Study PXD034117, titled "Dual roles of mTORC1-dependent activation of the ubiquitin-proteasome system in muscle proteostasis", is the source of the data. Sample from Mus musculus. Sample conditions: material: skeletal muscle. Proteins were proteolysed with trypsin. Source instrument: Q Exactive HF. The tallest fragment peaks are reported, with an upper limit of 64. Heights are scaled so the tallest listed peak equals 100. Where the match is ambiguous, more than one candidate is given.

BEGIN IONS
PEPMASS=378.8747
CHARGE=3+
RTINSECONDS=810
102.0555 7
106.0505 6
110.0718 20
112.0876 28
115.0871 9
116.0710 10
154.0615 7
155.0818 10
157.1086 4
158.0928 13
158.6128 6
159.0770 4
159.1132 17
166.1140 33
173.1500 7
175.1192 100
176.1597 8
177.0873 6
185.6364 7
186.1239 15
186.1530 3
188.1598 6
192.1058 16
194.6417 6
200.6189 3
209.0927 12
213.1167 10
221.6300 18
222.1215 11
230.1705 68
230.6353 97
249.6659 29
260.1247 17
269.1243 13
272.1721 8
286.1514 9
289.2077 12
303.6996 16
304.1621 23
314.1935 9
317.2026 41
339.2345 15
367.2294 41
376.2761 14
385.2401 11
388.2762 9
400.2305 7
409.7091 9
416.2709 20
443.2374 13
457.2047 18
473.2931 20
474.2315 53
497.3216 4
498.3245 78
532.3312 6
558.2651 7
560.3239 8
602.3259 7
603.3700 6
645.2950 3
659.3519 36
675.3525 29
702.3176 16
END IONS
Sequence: (+229.16)-SVGSDERR (99%)
PTMs: a TMT 6/10/11-plex tag on the N-terminus | Chemical formula: C42[13C]4H80N15[15N]O17 | Precursor mass error: +2.7 ppm | Bond coverage: 7 of 7 | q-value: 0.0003 | Protein match: Translocon-associated protein subunit alpha (Ssr1, A0A286YCT4) | Protein's organism: Mus musculus | Precursor neutral mass: 1133.602 Da | Residues the ladder does not order: none
Fragment annotation: 102.0555 = immonium E, 112.0876 = immonium R-NH3, 157.1086 = y(1)-H2O+, 158.0928 = y(1)-NH3+, 166.1140 = y(2)++, 175.1192 = y(1)+, 221.6300 = y(3)-H2O++, 222.1215 = y(3)-NH3++, 230.1705 = whole tag, 230.6353 = y(3)++, 289.2077 = a(1)+, 314.1935 = y(2)-NH3+, 317.2026 = b(1)+, 388.2762 = a(2)+, 409.7091 = y(7)++, 416.2709 = b(2)+, 443.2374 = y(3)-NH3+, 473.2931 = b(3)+, 532.3312 = a(4)+, 558.2651 = y(4)-NH3+, 560.3239 = b(4)+, 645.2950 = y(5)-NH3+, 675.3525 = b(5)+, 702.3176 = y(6)-NH3+